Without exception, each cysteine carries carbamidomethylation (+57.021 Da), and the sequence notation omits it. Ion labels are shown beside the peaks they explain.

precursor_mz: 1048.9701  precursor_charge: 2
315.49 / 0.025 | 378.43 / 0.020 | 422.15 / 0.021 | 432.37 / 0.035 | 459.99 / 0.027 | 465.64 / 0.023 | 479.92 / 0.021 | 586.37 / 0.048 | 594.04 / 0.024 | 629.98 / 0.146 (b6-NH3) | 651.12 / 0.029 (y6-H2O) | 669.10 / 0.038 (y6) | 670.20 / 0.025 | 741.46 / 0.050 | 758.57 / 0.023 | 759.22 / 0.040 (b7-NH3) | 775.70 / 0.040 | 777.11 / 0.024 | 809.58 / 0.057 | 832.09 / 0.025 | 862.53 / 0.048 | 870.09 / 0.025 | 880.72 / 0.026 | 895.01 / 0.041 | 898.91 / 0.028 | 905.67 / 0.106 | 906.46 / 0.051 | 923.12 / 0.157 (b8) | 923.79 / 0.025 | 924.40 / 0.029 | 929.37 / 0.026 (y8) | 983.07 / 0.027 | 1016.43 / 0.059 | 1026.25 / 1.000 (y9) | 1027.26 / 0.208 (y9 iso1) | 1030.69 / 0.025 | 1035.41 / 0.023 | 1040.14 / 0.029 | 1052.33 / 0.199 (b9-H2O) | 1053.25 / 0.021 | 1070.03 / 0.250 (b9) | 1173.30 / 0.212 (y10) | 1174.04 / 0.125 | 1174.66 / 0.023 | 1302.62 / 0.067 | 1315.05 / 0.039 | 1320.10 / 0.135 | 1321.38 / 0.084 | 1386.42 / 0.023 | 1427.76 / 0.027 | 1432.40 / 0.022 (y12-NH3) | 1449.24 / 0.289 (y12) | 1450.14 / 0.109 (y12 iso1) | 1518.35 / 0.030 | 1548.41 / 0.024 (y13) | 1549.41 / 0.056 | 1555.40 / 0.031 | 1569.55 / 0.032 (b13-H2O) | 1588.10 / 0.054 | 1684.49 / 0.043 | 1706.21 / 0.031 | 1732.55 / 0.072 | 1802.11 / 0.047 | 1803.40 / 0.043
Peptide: TATCNVEFFPM(ox)LCGSAFK isolated at M+1, probability 0.85
Modifications: oxidation on M11
Elemental formula: C92H138N22O28S3
Protein match: Elongation factor G (fusA, A0A2T5IP98)
Position in protein: 247-264
Organism: Trichococcus patagoniensis
Order not shown by the fragments: T1-N5, E7-F8, M11-L12, C13-K18

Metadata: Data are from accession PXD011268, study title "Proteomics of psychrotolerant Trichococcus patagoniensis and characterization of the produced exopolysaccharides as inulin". Sampled organism(s): Trichococcus patagoniensis. Sample conditions: strain: DSM 18806T; material: cells; treatment: growth at 30 °C; extract: French press lysate, in-gel tryptic digest; fraction: gel slice d. enzyme=trypsin. Run on LTQ Orbitrap, fragmented with CID. Fragment masses are of low resolution, good to about 0.5 m/z.